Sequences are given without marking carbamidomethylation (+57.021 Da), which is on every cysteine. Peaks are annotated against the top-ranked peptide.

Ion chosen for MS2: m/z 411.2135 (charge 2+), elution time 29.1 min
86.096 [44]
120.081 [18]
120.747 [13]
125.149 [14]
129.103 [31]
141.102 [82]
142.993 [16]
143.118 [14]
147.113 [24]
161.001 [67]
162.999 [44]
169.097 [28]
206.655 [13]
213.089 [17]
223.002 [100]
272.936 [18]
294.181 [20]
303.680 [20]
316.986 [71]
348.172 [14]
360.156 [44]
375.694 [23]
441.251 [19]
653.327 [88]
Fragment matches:
| m/z | ion |
|---|---|
| 120.08 | imm F |
| 129.10 | y1-H2O |
| 141.10 | a2 |
| 147.11 | y1 |
| 169.10 | b2 |
| 294.18 | y2 |
| 360.16 | PDF internal |
| 375.69 | y6 2+ |
| 441.25 | y3 |
| 653.33 | y5 |
Sequence: APPDFFK - confident, 98%
PTMs: none | Monoisotopic mass: 820.4119 Da | Share of listed intensity explained: 45% | Neutral mass: 820.412 Da | Residues the ladder does not order: P3-D4

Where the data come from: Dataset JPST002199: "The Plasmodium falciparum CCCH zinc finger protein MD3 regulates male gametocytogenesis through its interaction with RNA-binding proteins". Sample details: organism: Plasmodium falciparum. Digestion: trypsin. The technique used to fragment the peptides was HCD.